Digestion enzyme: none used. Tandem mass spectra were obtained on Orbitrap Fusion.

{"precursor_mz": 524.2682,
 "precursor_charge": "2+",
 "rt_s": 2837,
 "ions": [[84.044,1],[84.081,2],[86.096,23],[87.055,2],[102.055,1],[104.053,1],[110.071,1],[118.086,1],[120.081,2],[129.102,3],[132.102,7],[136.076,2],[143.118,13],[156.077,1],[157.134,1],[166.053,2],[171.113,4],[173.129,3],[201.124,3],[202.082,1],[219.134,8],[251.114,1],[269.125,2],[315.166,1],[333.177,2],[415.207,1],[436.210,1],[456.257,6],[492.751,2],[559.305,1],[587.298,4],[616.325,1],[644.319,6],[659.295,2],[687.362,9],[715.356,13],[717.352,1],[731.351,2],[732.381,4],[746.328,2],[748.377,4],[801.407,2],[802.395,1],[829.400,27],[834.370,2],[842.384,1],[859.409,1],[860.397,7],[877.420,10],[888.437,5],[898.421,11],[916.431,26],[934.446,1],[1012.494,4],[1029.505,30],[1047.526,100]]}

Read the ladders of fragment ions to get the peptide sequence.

At charge 2+, a precursor m/z of 524.2682 gives a neutral mass of 1046.522 Da.

y series read C-terminus first; origin at water plus a proton (19.018):
y1 132.102: +113.084 = L/I
y2 219.134: +87.032 = S
y3 333.177: +114.043 = N
y(n) 748.377: +415.200 = residues not identified by this step
y(n) 877.420: +129.043 = E
What remains between the final y ion and the whole peptide (MH+)? 170.11 = a gap, perhaps A + V, or G + L/I

b ladder, read from the N-terminal end, beginning with a proton (1.007):
b2 171.113: +170.106 = a gap, perhaps A + V, or G + L/I
b4 456.257: +285.144 = a gap, perhaps E + R, or V + W
b5 587.298: +131.041 = M
b6 644.319: +57.021 = G
b7 715.356: +71.037 = A
b8 829.400: +114.044 = N
b9 916.431: +87.031 = S
Gap from the last b ion to MH+ - H2O: 113.09 = L/I

The complement of y 748.377 lies 156.10 from b 456.257: R

These steps get as far as <170.106>ERMGANSL, leaving the gaps open. Each L may be isoleucine.

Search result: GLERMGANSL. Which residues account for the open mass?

GL accounts for the 170.106 gap (calc. 170.106).
The whole peptide comes to 1046.518 Da, against 1046.522 measured.

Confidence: 99%
Peak annotations: y1 at 132.102; y2 at 219.134; y3 at 333.177; y7 at 748.377; y8 at 877.420; b2 at 171.113; b4 at 456.257; b5 at 587.298; b6 at 644.319; b7 at 715.356; b8 at 829.400; b8^2+ at 415.207; b9 at 916.431; y2-H2O at 201.124; y3-H2O at 315.166; y7-NH3 at 731.351; y8-H2O at 859.409; y8-NH3 at 860.397; b9-H2O at 898.421; a2 at 143.118; a5 at 559.305; a6 at 616.325; a7 at 687.362; a8 at 801.407; a9 at 888.437; p at 1047.526; internal NS at 202.082; imm(E-H2O) at 84.044; imm(L/I) at 86.096; imm(N) at 87.055; imm(E) at 102.055; imm(M) at 104.053